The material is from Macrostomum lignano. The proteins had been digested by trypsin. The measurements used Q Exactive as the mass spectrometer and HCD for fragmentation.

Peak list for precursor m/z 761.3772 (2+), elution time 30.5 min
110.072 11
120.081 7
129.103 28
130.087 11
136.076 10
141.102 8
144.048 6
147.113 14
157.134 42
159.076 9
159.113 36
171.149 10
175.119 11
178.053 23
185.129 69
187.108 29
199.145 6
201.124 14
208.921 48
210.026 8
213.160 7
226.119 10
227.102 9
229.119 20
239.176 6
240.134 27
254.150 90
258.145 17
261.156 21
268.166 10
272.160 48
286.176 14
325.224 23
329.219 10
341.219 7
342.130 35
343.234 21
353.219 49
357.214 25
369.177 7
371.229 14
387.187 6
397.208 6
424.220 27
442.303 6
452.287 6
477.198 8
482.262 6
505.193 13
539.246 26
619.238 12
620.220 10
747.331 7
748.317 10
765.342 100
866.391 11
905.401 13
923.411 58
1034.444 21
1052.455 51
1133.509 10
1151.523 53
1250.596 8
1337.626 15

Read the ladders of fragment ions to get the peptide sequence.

With a charge of 2+, the precursor at m/z 761.3772 amounts to 1520.740 Da as a neutral molecule.

The y ions, taken from the C-terminus, build up from water plus a proton (19.018):
y1 147.113: +128.095 = K
y2 261.156: +114.043 = N
y3 424.220: +163.064 = Y
y4 539.246: +115.026 = D
y6 765.342: +226.096 = tentatively E + P, order unknown
y7 866.391: +101.049 = T
y8 923.411: +57.020 = G
y9 1052.455: +129.044 = E
y10 1151.523: +99.068 = V
y11 1250.596: +99.073 = V
y12 1337.626: +87.030 = S
Step from the final y ion to the whole peptide (MH+): 184.12 = tentatively A + L/I, order unknown

b ladder as read from the N-terminus, with a proton (1.007) as the base:
b2 185.129: +184.122 = tentatively A + L/I, order unknown
b3 272.160: +87.031 = S
b4 371.229: +99.069 = V

Combined: [gap 184.122]SVVEGT[gap 226.096]DYNK. These steps give only the mass of each gap.

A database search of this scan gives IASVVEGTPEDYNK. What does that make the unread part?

IA weighs 184.121, for the gap of 184.122.
PE weighs 226.095, for the gap of 226.096.
Its calculated mass is 1520.736 Da, and the precursor gives 1520.740.

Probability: 99%
Marked peaks: y(1) (147.113); y(2) (261.156); y(3) (424.220); y(4) (539.246); y(6) (765.342); y(7) (866.391); y(8) (923.411); y(9) (1052.455); y(10) (1151.523); y(11) (1250.596); y(12) (1337.626); b(2) (185.129); b(3) (272.160); b(4) (371.229); y(1)-H2O (129.103); y(1)-NH3 (130.087); y(6)-H2O (747.331); y(6)-NH3 (748.317); y(8)-H2O (905.401); y(9)-H2O (1034.444); y(10)-H2O (1133.509); b(3)-H2O (254.150); b(4)-H2O (353.219); b(5)-H2O (452.287); a(2) (157.134); a(4) (343.234); AS internal (159.076); SV-CO internal (159.113); VV-CO internal (171.149); SV internal (187.108); VV internal (199.145); VE-CO internal (201.124); PE internal (227.102); VE internal (229.119); ASV-H2O internal (240.134); ASV internal (258.145); SVV-H2O internal (268.166); SVV internal (286.176); PED internal (342.130); ASVV internal (357.214); VEGT internal (387.187); PEDY internal (505.193); PEDYN internal (619.238); imm(Y) (136.076)